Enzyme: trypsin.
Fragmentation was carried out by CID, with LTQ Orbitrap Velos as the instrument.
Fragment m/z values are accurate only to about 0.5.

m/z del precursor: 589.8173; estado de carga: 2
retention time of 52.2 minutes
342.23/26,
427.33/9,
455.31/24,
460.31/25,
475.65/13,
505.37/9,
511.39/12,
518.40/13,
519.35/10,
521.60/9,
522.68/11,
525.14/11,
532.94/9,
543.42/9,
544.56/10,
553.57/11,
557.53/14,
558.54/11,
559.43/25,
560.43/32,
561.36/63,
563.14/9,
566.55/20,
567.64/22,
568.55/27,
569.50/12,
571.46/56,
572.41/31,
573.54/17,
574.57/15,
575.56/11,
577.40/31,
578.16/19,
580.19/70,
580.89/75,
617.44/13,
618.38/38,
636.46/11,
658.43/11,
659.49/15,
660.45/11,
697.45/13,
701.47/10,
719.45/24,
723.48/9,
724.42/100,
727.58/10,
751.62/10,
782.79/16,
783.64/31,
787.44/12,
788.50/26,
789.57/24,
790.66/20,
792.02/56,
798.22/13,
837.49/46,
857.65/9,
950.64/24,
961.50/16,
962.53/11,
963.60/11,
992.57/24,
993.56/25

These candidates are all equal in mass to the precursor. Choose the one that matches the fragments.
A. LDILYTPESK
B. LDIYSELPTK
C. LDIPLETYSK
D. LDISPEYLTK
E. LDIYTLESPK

A fits best. Count of matched b and y ions: 11 for A, 6 for B, 6 for C, 5 for D and 9 for E.

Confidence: secure
Peak annotations:
342.23 b3
427.33 a4
455.31 b4
460.31 y4
561.36 y5
580.89 p-H2O++
618.38 b5
701.47 b6-H2O
719.45 b6
724.42 y6
837.49 y7
950.64 y8